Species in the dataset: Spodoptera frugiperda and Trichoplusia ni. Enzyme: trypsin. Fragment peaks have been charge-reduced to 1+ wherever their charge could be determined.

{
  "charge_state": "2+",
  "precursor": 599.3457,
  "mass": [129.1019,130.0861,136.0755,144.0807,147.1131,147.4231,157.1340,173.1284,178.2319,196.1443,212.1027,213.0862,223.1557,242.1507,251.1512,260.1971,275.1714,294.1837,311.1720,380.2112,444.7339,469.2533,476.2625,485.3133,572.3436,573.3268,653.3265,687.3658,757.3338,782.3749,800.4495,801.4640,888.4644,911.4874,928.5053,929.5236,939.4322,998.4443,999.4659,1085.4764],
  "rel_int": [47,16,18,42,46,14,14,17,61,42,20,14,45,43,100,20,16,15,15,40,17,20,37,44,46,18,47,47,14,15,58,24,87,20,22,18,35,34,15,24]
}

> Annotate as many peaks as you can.
147.1131 y1 +K; 275.1714 y2 +Q; 485.3133 y4 +PL; 572.3436 y5 +S; 687.3658 y6 +D; 800.4495 y7 +I; 928.5053 y8 +Q; 130.0861 y1-NH3; 911.4874 y8-NH3; 129.1019 a2

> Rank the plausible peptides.
* GVLQIDSPLQK 0.99

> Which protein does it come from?
Pentatricopeptide repeat-containing protein 2, mitochondrial-like (LOC113504744, A0A7E5WRQ0, Trichoplusia ni), residues 283 to 293.

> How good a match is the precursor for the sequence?
The error is +0.3 ppm, given a calculated m/z of 599.3455.

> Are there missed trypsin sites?
No missed sites.